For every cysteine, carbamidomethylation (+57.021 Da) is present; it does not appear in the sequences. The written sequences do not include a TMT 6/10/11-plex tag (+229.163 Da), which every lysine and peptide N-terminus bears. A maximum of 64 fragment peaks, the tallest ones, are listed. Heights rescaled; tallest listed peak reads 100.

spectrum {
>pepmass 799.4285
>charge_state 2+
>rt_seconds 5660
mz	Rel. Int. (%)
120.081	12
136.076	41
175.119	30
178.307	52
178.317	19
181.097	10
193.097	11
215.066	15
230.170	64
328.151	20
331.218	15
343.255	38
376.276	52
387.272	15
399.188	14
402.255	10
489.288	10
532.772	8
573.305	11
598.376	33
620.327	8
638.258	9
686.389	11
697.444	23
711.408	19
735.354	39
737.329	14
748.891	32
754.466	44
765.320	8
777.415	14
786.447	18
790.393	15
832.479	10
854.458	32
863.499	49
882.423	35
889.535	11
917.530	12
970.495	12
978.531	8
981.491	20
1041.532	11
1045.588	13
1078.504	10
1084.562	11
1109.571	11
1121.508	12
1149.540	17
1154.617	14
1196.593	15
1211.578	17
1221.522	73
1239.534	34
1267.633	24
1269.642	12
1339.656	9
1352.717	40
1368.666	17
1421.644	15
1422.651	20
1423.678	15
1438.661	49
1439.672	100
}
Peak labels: y(1) +R (175.119), y(3) +LV (387.272), y(7) (863.499), y(8) +D (978.531), y(9) +M (1109.571), y(10) +S (1196.593), y(11) +A (1267.633), b(1) +T (331.218), b(2) +A (402.255), b(3) +S (489.288), b(4) +M (620.327), b(5) +D (735.354), b(6) +F (882.423), b(7) +V (981.491), b(9) +TE (1211.578), immonium F (120.081), tag ion (230.170)
Peptide candidates:
- TASMDFVTELVR, 99%
PTMs: only the fixed ones
Precursor mass error: +2.5 ppm
Order not fixed by the main ion series: T8-E9, L10-V11

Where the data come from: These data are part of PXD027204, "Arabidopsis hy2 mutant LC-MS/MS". The sample derives from Arabidopsis thaliana. Sample conditions: strain: Col-4; material: seedlings; genotype: wild type; medium: half-strength Murashige and Skoog, 1% sucrose, agar; fraction: 5. Protease used: trypsin. Spectra from Orbitrap Fusion Lumos, fragmentation method HCD.